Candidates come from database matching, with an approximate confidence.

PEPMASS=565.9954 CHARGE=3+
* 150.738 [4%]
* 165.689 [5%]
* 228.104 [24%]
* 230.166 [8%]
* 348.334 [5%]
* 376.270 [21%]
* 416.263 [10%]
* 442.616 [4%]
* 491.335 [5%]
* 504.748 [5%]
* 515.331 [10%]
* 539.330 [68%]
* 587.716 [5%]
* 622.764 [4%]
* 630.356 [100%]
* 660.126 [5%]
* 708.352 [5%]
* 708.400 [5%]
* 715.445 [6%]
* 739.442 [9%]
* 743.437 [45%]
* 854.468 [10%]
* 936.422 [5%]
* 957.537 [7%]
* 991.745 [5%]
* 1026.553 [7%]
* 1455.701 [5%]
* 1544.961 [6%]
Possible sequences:
1. [TMT6plex]-SVVN[Deamidated]LVDSIYK[TMT6plex] [almost certain, 99%]
Chemical formula: C72[13C]8H132N14[15N]2O23; Mass error: -12.8 ppm; Bond coverage: 8 of 10; Taxon: Mus musculus; Measured neutral mass: 1694.964 Da
Annotated peaks: 630.36 is b4; 539.33 is y2; 743.44 is b5; 376.27 is y1; 515.33 is b3; 416.26 is b2; 854.47 is y5; 739.44 is y4; 230.17 is cleaved tag; 957.54 is b7; 1026.55 is b8-H2O; 715.45 is a5

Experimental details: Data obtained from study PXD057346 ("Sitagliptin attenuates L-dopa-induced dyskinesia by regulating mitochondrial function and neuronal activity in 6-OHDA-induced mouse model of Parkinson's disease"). In terms of species, the sample is from Mus musculus. The sample: run type: fraction series; material: striatum; mixed conditions: vehicle + L-dopa and sitagliptin + L-dopa; fraction: fraction 11. The digestion used trypsin. Acquisition: HCD on Orbitrap Exploris 240.